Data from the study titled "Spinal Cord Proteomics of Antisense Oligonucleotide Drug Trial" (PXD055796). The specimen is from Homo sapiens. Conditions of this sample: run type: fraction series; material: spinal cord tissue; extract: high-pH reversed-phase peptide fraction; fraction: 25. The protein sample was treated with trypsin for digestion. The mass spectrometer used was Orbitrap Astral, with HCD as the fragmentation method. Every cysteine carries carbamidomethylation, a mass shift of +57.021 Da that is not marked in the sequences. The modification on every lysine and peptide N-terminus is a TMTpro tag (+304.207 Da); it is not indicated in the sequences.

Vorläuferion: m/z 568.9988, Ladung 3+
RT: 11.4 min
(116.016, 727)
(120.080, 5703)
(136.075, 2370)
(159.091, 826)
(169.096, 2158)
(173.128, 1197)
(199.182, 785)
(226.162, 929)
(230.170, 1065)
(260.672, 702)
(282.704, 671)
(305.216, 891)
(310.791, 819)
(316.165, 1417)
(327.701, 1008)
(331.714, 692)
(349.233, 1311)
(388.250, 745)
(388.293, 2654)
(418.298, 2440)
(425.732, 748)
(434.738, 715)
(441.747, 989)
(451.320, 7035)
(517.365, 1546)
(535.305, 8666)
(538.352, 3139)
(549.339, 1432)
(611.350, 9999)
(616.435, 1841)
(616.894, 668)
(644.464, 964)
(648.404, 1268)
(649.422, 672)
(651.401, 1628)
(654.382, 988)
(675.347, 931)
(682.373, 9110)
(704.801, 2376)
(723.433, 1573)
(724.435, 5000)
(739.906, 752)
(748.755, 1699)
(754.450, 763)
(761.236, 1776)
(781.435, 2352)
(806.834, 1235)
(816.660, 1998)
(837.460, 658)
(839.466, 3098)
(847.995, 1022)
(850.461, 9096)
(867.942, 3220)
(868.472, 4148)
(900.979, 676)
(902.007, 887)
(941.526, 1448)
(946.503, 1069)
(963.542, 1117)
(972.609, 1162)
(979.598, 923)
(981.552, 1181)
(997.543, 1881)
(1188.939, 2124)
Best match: TEFVSLLCK
ID confidence: 99%
Runners-up: nothing close
PTMs: only the fixed ones
Formula: C65[13C]14H131N13[15N]4O21S
Explained intensity: 49%
Taxon: Homo sapiens
Precursor neutral mass: 1703.975 Da
Interpreted peaks: 120.080 [immonium F] | 226.162 [y1++] | 305.216 [intact tag] | 451.320 [y1] | 535.305 [b2] | 611.350 [y2] | 654.382 [a3] | 682.373 [b3] | 724.435 [y3] | 781.435 [b4] | 850.461 [b5-H2O] | 868.472 [b5] | 963.542 [b6-H2O] | 981.552 [b6]